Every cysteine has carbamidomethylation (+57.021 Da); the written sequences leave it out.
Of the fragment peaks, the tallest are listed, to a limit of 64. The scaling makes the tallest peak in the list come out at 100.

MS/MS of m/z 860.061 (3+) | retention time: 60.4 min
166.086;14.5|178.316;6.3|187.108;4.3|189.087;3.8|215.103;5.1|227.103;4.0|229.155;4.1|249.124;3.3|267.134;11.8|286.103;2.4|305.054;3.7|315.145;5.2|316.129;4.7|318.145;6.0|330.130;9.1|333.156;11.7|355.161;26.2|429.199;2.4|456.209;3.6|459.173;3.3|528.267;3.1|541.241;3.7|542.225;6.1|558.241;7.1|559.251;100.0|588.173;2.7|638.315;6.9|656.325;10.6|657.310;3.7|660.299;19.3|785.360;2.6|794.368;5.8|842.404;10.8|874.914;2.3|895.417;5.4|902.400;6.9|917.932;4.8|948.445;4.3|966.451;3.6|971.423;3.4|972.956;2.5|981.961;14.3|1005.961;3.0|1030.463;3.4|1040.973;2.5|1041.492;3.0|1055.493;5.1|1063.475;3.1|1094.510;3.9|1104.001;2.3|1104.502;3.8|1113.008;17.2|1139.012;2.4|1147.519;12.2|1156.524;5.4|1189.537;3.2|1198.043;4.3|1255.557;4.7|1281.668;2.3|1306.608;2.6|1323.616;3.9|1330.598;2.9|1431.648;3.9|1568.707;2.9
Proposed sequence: VDDVEVHTAQTQPREEQFN[Deamidated]STF - 0.98
Monoisotopic mass: 2577.1619 Da
Intensity explained: 36%
Precursor neutral mass: 2577.161 Da
Order not shown by the fragments: V1-D2, T11-Q12, P13-E16
Annotated peaks: b19^2+ (1113.008), y1 (166.086), b17^2+ (981.961), b20-H2O^2+ (1147.519), y2 (267.134), b3 (330.130), b5 (558.241), b7 (794.368), b8 (895.417), b20^2+ (1156.524), b2 (215.103), b18^2+ (1055.493), b16^2+ (917.932), y10 (1255.557), a2 (187.108), b21-H2O^2+ (1198.043), b9-H2O (948.445), b12 (1323.616), b10 (1094.510), b19-NH3^2+ (1104.502), b6 (657.310), b9 (966.451), y2-H2O (249.124), int. DDVE (459.173), b17-H2O^2+ (972.956), b4 (429.199), b19-H2O^2+ (1104.001)

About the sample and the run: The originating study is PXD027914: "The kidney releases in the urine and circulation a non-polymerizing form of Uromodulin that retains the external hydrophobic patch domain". The sample derives from Homo sapiens. Sample conditions: method: Orbitrap Fusion Lumos, chymotrypsin digest, EThcD. Peptides were produced with chymotrypsin as the protease. Spectra were acquired by HCD fragmentation.